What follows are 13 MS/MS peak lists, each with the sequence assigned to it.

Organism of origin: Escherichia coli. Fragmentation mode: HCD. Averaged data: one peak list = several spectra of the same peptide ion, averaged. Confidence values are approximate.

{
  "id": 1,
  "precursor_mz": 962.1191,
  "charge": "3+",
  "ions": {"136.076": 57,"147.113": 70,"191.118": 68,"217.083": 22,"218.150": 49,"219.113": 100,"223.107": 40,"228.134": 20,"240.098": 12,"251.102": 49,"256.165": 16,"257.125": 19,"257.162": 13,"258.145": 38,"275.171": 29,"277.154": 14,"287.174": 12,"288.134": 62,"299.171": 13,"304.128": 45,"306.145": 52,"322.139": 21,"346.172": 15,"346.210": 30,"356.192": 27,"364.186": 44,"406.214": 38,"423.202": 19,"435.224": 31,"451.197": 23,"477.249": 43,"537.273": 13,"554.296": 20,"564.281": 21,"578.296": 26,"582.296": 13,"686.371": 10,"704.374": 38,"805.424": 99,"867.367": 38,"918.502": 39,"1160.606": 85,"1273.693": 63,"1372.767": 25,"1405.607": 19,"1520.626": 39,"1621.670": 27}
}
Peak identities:
* 147.113 = y1 +K
* 275.171 = y2 +Q
* 346.210 = y3 +A
* 477.249 = y4 +M
* 578.296 = y5 +T
* 867.367 = y7 +C[+57.0215]E
* 1405.607 = y12
* 1520.626 = y13 +N[+0.9840]
* 1621.670 = y14 +T
* 219.113 = b2 +FA
* 306.145 = b3 +S
* 582.296 = b5 +YL
* 257.162 = y2-H2O
* 258.145 = y2-NH3
* 288.134 = b3-H2O
* 451.197 = b4-H2O
* 564.281 = b5-H2O
* 918.502 = b9-H2O
* 191.118 = a2
* 554.296 = a5
* 217.083 = int(TN[+0.9840])
* 223.107 = int(SY-CO)
* 228.134 = int(VQ)
* 251.102 = int(SY)
* 256.165 = int(IAA)
* 257.125 = int(QQ)
* 277.154 = int(YL)
* 299.171 = int(AVQ)
* 304.128 = int(TMA)
* 322.139 = int(ASY)
* 346.172 = int(SYL-H2O)
* 356.192 = int(VQQ)
* 364.186 = int(SYL)
* 435.224 = int(ASYL)
* 136.076 = imm Y
Peptide call: FASYLIAAVQQATN[+0.9840]GHC[+57.0215]AIC[+57.0215]ETMAQK (highly likely, 90%)
Chemical formula: C123H194N34O40S3
Calculated mass: 2883.3354 Da
Species: Escherichia coli
Order not fixed by the main ion series: F1-A2, Y4-L5, I6-A12, G15-I19, C20-E21

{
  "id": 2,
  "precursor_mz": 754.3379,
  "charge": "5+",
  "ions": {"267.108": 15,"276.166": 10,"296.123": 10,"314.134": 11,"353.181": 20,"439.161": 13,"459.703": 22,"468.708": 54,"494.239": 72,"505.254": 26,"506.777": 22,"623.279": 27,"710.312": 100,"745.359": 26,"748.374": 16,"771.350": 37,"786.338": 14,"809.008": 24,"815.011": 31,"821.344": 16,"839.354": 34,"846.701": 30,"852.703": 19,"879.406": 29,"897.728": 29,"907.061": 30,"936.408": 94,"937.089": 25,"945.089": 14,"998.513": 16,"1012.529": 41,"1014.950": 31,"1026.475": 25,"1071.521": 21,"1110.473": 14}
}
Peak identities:
* 276.166 = y2 +TR
* 494.239 = y4 +SM
* 623.279 = y5 +E
* 710.312 = y6 +S
* 839.354 = y7 +E
* 936.408 = y8 +P
* 468.708 = y8²⁺
* 771.350 = b7
* 815.011 = b20³⁺
* 852.703 = b21³⁺ +L
* 907.061 = b22³⁺ +Y
* 821.344 = y7-H2O
* 296.123 = int(PES-H2O)
* 314.134 = int(PES)
Peptide call: GAHSRFDFPDRDDENWLC[+57.0215]HSLYLPESESMTR (highly likely, 90%)
Chemical formula: C162H235N47O54S2
Calculated mass: 3766.6529 Da
Species: Escherichia coli
Order not fixed by the main ion series: G1-D7, F8-S20, S28-M29, T30-R31

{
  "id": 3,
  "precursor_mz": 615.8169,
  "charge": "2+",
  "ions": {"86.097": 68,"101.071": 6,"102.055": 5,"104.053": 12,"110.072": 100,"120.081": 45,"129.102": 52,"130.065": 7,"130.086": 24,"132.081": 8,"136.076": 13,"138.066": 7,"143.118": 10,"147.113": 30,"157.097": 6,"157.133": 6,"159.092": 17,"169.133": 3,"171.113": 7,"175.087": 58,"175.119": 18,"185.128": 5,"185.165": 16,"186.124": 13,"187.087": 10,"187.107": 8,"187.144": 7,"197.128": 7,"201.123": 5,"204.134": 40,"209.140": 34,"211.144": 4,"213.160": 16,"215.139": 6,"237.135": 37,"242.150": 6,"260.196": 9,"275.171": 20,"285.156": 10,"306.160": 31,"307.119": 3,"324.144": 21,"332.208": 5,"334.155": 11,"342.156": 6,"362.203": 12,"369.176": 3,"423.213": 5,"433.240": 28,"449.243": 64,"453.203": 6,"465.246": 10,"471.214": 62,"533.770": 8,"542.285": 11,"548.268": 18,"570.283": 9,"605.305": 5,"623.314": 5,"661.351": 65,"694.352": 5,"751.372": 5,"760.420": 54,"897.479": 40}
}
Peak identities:
* 147.113 = y1 +K
* 204.134 = y2 +G
* 275.171 = y3 +A
* 362.203 = y4 +S
* 433.240 = y5 +A
* 548.268 = y6 +D
* 661.351 = y7 +L
* 760.420 = y8 +V
* 897.479 = y9 +H
* 449.243 = y9²⁺
* 542.285 = y10²⁺ +W
* 334.155 = b2 +FW
* 471.214 = b3 +H
* 570.283 = b4 +V
* 129.102 = y1-H2O
* 130.086 = y1-NH3
* 186.124 = y2-H2O
* 187.107 = y2-NH3
* 453.203 = b3-H2O
* 306.160 = a2
* 185.165 = int(VL-CO)
* 209.140 = int(HV-CO)
* 213.160 = int(VL)
* 237.135 = int(HV)
* 324.144 = int(WH)
* 423.213 = int(WHV)
* 465.246 = int(HVLD)
* 86.097 = imm L/I
* 110.072 = imm H
* 120.081 = imm F
* 159.092 = imm W
Peptide call: FWHVLDASAGK (almost certain, 99%)
Chemical formula: C58H83N15O15
Calculated mass: 1229.6193 Da
Species: Escherichia coli
Order not fixed by the main ion series: none

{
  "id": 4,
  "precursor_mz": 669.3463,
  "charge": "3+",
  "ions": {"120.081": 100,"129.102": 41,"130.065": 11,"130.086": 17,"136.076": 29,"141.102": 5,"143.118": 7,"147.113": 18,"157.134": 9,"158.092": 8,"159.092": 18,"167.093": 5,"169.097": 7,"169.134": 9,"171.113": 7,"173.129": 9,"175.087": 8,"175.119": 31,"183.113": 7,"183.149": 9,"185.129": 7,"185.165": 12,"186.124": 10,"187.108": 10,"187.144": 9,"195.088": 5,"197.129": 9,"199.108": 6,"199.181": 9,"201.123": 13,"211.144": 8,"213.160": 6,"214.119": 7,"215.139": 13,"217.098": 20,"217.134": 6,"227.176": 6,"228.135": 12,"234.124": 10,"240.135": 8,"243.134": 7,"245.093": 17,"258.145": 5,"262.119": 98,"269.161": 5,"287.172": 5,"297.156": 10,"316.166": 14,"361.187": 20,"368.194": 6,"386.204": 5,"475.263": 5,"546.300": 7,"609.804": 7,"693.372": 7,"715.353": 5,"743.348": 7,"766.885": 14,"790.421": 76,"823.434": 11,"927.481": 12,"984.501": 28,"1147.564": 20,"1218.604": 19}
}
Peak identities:
* 175.119 = y1 +R
* 475.263 = y5
* 546.300 = y6 +A
* 693.372 = y7 +F
* 790.421 = y8 +P
* 927.481 = y9 +H
* 984.501 = y10 +G
* 1147.564 = y11 +Y
* 1218.604 = y12 +A
* 609.804 = y12²⁺
* 766.885 = y16²⁺
* 823.434 = y17²⁺ +L
* 262.119 = b2 +FN
* 361.187 = b3 +V
* 158.092 = y1-NH3
* 245.093 = b2-NH3
* 234.124 = a2
* 143.118 = int(LG-CO)
* 157.134 = int(IA-CO)
* 167.093 = int(GH-CO)
* 171.113 = int(LG)
* 173.129 = int(SI-CO)
* 183.113 = int(SI-H2O)
* 185.129 = int(IA)
* 185.165 = int(VL-CO)
* 186.124 = int(NV-CO)
* 195.088 = int(GH)
* 201.123 = int(SI)
* 213.160 = int(VL)
* 214.119 = int(NV)
* 228.135 = int(LGG)
* 240.135 = int(GSI-H2O)
* 258.145 = int(GSI)
* 316.166 = int(PFA)
* 120.081 = imm F
* 136.076 = imm Y
Peptide call: FNVLGGSIAYGHPFAATGAR (almost certain, 99%)
Chemical formula: C92H136N26O25
Calculated mass: 2005.0170 Da
Species: Escherichia coli
Order not fixed by the main ion series: F1-N2, G5-I8, A16-A19

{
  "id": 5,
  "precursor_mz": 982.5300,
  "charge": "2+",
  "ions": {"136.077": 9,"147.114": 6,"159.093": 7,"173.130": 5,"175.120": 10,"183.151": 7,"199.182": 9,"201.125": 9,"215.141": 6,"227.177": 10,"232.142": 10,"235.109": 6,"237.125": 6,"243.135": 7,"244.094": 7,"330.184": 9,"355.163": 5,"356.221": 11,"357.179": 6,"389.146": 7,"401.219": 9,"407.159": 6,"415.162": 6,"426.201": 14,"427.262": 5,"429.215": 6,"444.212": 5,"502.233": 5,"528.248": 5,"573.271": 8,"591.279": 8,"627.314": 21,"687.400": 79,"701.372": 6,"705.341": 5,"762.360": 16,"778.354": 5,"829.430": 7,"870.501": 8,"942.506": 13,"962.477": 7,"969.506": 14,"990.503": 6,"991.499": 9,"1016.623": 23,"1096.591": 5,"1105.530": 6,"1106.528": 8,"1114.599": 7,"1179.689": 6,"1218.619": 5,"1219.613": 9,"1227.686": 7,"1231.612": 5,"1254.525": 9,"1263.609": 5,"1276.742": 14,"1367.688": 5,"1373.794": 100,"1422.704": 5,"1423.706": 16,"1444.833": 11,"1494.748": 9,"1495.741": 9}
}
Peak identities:
* 147.114 = y1 +K
* 1016.623 = y9
* 1179.689 = y10 +Y
* 1276.742 = y11 +P
* 1373.794 = y12 +P
* 687.400 = y12²⁺
* 1444.833 = y13 +A
* 407.159 = b4
* 591.279 = b6 +LA
* 389.146 = b4-H2O
* 502.233 = b5-H2O
* 573.271 = b6-H2O
* 173.130 = int(SL-CO)
* 201.125 = int(SL)
* 215.141 = int(TL)
* 235.109 = int(FS)
* 429.215 = int(APPY)
* 701.372 = int(PPYPFV)
* 136.077 = imm Y
Peptide call: GDFSLAPPYPFVQLATLK (highly likely, 90%)
Chemical formula: C95H142N20O25
Calculated mass: 1963.0455 Da
Species: Escherichia coli
Order not fixed by the main ion series: G1-S4, P10-L17

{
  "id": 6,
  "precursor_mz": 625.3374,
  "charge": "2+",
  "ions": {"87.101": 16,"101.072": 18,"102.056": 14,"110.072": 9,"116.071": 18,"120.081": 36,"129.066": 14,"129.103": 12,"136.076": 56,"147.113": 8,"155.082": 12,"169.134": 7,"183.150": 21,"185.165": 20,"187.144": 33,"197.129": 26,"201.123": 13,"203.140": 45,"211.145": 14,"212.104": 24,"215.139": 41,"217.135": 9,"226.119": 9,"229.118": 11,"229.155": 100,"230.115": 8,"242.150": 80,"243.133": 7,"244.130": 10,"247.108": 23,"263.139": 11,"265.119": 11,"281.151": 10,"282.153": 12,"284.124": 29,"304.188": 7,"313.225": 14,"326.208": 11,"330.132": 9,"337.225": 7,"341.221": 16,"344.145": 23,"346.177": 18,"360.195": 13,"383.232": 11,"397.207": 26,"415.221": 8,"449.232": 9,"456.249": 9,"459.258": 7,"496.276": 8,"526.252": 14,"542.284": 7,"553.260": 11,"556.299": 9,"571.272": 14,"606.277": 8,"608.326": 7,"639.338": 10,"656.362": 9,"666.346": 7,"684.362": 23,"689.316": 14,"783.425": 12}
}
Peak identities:
* 203.140 = y2 +IA
* 304.188 = y3 +T
* 129.066 = b2 +GA
* 242.150 = b3 +L
* 341.221 = b4 +V
* 456.249 = b5 +D
* 571.272 = b6 +D
* 684.362 = b7 +I
* 783.425 = b8 +V
* 449.232 = y4-H2O
* 553.260 = b6-H2O
* 666.346 = b7-H2O
* 101.072 = a2
* 313.225 = a4
* 656.362 = a7
* 330.132 = int(VDD)
* 344.145 = int(DDI)
* 136.076 = imm Y
Peptide call: GALVDDIVYTIA (almost certain, 99%)
Chemical formula: C57H92N12O19
Calculated mass: 1248.6602 Da
Species: Escherichia coli
Order not fixed by the main ion series: G1-A2, I11-A12

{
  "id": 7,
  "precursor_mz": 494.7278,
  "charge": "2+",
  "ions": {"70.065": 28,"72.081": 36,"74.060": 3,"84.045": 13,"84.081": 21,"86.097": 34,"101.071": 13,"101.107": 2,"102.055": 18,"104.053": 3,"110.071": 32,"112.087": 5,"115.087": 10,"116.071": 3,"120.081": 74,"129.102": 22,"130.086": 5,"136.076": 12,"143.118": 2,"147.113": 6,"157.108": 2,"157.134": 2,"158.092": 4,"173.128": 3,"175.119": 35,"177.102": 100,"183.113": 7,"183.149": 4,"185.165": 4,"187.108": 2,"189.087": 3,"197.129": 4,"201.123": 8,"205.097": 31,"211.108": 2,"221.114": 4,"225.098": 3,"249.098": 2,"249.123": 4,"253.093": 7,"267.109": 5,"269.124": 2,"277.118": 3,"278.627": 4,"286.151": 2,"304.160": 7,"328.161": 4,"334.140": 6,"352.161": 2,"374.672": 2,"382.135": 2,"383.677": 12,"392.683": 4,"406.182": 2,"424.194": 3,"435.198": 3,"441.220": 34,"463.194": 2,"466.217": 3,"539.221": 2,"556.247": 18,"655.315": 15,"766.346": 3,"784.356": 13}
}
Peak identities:
* 175.119 = y1 +R
* 304.160 = y2 +E
* 441.220 = y3 +H
* 556.247 = y4 +D
* 278.627 = y4²⁺
* 655.315 = y5 +V
* 328.161 = y5²⁺
* 784.356 = y6 +E
* 392.683 = y6²⁺
* 466.217 = y7²⁺ +F
* 205.097 = b2 +GF
* 334.140 = b3 +E
* 157.108 = y1-H2O
* 158.092 = y1-NH3
* 286.151 = y2-H2O
* 424.194 = y3-NH3
* 539.221 = y4-NH3
* 766.346 = y6-H2O
* 383.677 = y6-H2O²⁺
* 177.102 = a2
* 225.098 = int(DH-CO)
* 249.098 = int(HE-H2O)
* 249.123 = int(FE-CO)
* 253.093 = int(DH)
* 267.109 = int(HE)
* 277.118 = int(FE)
* 352.161 = int(VDH)
* 382.135 = int(DHE)
* 72.081 = imm V
* 84.045 = imm E-H2O
* 102.055 = imm E
* 110.071 = imm H
* 112.087 = imm R-NH3
* 120.081 = imm F
Peptide call: GFEVDHER (almost certain, 99%)
Chemical formula: C42H61N13O15
Calculated mass: 987.4410 Da
Species: Escherichia coli
Order not fixed by the main ion series: none

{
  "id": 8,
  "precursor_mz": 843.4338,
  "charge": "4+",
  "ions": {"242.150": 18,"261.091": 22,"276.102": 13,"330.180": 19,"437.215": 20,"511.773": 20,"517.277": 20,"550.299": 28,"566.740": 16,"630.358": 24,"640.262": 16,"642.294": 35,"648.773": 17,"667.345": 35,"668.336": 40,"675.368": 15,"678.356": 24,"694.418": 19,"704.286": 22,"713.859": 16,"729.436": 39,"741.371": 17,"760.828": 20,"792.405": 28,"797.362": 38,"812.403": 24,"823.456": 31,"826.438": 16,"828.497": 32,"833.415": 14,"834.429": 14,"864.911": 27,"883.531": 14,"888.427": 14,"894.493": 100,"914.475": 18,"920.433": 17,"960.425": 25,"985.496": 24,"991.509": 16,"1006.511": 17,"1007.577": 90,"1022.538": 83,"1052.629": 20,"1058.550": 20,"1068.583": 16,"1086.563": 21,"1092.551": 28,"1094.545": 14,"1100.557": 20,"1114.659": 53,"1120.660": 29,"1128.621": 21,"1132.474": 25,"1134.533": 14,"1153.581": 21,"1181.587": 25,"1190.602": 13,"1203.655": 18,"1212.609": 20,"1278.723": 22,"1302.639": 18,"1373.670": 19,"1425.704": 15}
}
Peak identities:
* 642.294 = y6
* 741.371 = y7 +V
* 812.403 = y8 +A
* 1022.538 = y10 +PI
* 511.773 = y10²⁺
* 1153.581 = y11 +M
* 1425.704 = y14 +GSQ
* 864.911 = y17²⁺ +GM[+15.9949]V
* 985.496 = y19²⁺ +LQ
* 1190.602 = y23²⁺
* 675.368 = b6
* 991.509 = b9 +TQS
* 920.433 = y18-NH3²⁺
* 1181.587 = y23-H2O²⁺
* 330.180 = b3-H2O
Peptide call: FSLVEVTQSPSLLLQGM[+15.9949]VGSQMPIAVSHGEGR (highly likely, 90%)
Chemical formula: C146H240N40O47S2
Calculated mass: 3369.7061 Da
Species: Escherichia coli
Order not fixed by the main ion series: F1-V6, T7-S9, P10-L13, L14-Q15, G16-V18, G19-Q21, P23-I24, S27-R32

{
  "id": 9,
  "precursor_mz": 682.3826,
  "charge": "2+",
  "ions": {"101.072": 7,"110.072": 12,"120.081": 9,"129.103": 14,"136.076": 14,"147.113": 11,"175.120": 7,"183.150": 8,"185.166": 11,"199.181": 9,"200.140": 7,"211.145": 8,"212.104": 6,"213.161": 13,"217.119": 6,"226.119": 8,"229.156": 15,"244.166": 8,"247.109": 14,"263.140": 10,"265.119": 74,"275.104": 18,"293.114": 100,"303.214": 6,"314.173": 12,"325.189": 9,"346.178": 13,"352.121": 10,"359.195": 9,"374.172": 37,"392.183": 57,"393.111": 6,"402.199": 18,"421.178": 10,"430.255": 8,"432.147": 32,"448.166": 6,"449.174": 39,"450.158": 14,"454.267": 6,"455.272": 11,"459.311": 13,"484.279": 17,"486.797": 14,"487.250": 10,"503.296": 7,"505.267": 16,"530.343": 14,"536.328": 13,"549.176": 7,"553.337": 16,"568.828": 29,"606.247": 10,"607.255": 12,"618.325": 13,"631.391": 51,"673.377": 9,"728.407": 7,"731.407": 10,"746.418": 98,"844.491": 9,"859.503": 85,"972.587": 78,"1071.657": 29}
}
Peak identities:
* 147.113 = y1 +K
* 303.214 = y2 +R
* 530.343 = y5 +AGV
* 631.391 = y6 +T
* 746.418 = y7 +D
* 859.503 = y8 +I
* 430.255 = y8²⁺
* 972.587 = y9 +L
* 486.797 = y9²⁺
* 1071.657 = y10 +V
* 536.328 = y10²⁺
* 293.114 = b2 +EY
* 392.183 = b3 +V
* 505.267 = b4 +L
* 129.103 = y1-H2O
* 728.407 = y7-H2O
* 275.104 = b2-H2O
* 374.172 = b3-H2O
* 265.119 = a2
* 673.377 = prec-H2O²⁺
* 185.166 = int(VL-CO)
* 213.161 = int(VL)
* 263.140 = int(YV)
* 136.076 = imm Y
Peptide call: EYVLIDTAGVRK (almost certain, 99%)
Chemical formula: C61H102N16O19
Calculated mass: 1362.7507 Da
Species: Escherichia coli
Order not fixed by the main ion series: E1-Y2, A8-V10

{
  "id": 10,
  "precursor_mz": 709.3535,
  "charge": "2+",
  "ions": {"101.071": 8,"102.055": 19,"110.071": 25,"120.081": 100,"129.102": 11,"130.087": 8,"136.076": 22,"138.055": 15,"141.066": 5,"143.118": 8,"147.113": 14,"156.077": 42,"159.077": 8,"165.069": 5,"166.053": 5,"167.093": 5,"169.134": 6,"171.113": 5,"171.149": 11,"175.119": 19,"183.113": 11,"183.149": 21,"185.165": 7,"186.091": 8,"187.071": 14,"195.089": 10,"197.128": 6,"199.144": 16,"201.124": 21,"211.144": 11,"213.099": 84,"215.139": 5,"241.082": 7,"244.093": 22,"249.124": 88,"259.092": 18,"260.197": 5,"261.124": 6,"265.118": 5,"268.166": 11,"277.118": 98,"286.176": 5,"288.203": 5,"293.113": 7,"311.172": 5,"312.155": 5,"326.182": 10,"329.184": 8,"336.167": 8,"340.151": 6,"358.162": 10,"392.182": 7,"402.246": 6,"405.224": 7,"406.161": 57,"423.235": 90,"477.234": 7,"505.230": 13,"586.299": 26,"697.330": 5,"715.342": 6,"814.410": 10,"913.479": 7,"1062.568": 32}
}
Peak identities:
* 156.077 = y1 +H
* 213.099 = y2 +G
* 326.182 = y3 +I
* 423.235 = y4 +P
* 586.299 = y5 +Y
* 715.342 = y6 +E
* 814.410 = y7 +V
* 913.479 = y8 +V
* 277.118 = b2 +FE
* 406.161 = b3 +E
* 505.230 = b4 +V
* 195.089 = y2-H2O
* 405.224 = y4-H2O
* 697.330 = y6-H2O
* 249.124 = a2
* 477.234 = a4
* 143.118 = int(IG-CO)
* 171.113 = int(IG)
* 171.149 = int(VV-CO)
* 183.149 = int(PI-CO)
* 199.144 = int(VV)
* 211.144 = int(PI)
* 241.082 = int(EE-H2O)
* 259.092 = int(EE)
* 261.124 = int(YP)
* 265.118 = int(EY-CO)
* 268.166 = int(PIG)
* 293.113 = int(EY)
* 340.151 = int(EEV-H2O)
* 358.162 = int(EEV)
* 392.182 = int(VEY)
* 102.055 = imm E
* 110.071 = imm H
* 120.081 = imm F
* 136.076 = imm Y
Peptide call: FEEVVVEYPIGH (almost certain, 99%)
Chemical formula: C67H96N14O20
Calculated mass: 1416.6925 Da
Species: Escherichia coli
Order not fixed by the main ion series: F1-E2

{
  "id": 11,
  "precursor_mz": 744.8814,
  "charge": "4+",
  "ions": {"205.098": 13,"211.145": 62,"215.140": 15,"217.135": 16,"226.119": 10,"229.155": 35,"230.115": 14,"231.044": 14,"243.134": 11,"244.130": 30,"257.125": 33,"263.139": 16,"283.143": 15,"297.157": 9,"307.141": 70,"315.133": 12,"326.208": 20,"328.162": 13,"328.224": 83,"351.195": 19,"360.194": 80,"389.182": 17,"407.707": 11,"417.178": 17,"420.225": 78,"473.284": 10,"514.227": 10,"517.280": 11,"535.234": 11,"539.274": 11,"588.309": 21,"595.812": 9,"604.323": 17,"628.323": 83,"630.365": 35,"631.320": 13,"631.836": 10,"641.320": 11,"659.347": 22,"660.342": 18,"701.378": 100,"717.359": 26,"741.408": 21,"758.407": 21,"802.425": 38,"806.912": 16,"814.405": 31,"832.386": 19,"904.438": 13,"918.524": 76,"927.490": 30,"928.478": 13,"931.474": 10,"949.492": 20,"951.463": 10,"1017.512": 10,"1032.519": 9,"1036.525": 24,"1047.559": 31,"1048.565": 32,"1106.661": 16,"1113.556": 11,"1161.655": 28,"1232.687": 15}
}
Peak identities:
* 473.284 = y4
* 604.323 = y5 +M
* 701.378 = y6 +P
* 351.195 = y6²⁺
* 802.425 = y7 +T
* 949.492 = y8 +F
* 1036.525 = y9 +S
* 205.098 = b2 +FG
* 806.912 = b15²⁺
Peptide call: FGFPAQNIVHTESLALGSASFTPMQVAR (highly likely, 90%)
Chemical formula: C134H206N36O39S
Calculated mass: 2975.4964 Da
Species: Escherichia coli
Order not fixed by the main ion series: F1-G2, F3-A15, L16-A19, Q25-R28

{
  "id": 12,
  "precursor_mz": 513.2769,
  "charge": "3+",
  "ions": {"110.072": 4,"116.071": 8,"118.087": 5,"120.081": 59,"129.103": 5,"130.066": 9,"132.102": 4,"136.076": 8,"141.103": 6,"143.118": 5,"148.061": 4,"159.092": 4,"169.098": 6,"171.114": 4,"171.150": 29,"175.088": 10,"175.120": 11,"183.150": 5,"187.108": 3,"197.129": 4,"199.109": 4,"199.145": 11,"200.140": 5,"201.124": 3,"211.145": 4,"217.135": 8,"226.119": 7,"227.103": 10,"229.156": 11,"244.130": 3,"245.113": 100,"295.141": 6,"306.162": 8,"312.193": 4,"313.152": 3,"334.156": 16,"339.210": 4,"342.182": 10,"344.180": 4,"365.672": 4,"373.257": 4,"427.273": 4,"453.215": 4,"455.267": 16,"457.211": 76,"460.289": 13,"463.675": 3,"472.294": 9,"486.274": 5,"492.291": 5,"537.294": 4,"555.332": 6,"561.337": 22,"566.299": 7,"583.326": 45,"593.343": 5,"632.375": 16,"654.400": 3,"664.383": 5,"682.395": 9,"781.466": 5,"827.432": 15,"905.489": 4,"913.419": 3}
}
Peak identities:
* 175.120 = y1 +R
* 373.257 = y3 +VV
* 460.289 = y4 +S
* 561.337 = y5 +T
* 632.375 = y6 +A
* 334.156 = b2 +FW
* 905.489 = y9-H2O
* 537.294 = y11-H2O²⁺
* 306.162 = a2
* 226.119 = int(PAG)
* 313.152 = int(PAGS)
* 120.081 = imm F
* 159.092 = imm W
Peptide call: FWLPAGSFATSVVR (highly likely, 90%)
Chemical formula: C74H108N18O18
Calculated mass: 1536.8089 Da
Species: Escherichia coli
Order not fixed by the main ion series: F1-W2, L3-F8

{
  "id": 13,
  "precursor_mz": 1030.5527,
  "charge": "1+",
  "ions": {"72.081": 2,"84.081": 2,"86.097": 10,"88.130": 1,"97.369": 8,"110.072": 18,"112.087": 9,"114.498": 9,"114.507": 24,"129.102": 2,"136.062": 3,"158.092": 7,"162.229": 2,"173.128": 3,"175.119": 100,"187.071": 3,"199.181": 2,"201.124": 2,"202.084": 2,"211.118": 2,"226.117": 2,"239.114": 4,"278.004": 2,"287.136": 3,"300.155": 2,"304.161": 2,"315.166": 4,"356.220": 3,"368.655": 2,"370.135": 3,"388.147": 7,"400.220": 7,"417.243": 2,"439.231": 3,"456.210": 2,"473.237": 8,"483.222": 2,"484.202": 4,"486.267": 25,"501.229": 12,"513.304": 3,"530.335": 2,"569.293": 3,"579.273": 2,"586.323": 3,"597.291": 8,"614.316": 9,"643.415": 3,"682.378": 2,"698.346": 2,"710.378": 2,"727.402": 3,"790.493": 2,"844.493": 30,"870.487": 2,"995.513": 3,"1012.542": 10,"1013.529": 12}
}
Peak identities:
* 175.119 = y1 +R
* 304.161 = y2 +E
* 417.243 = y3 +L
* 530.335 = y4 +L
* 643.415 = y5 +I
* 844.493 = y7 +SN
* 187.071 = b2 +GE
* 388.147 = b4 +SN
* 501.229 = b5 +I
* 614.316 = b6 +L
* 727.402 = b7 +L
* 513.304 = y4-NH3
* 370.135 = b4-H2O
* 483.222 = b5-H2O
* 484.202 = b5-NH3
* 597.291 = b6-NH3
* 710.378 = b7-NH3
* 473.237 = a5
* 586.323 = a6
* 1012.542 = prec-H2O
* 1013.529 = prec-NH3
* 202.084 = int(SN)
* 315.166 = int(SNI)
* 356.220 = int(LLE)
* 86.097 = imm L/I
* 112.087 = imm R-NH3
Peptide call: GESNILLER (almost certain, 99%)
Chemical formula: C43H75N13O16
Calculated mass: 1029.5455 Da
Species: Escherichia coli
Order not fixed by the main ion series: G1-E2, S3-N4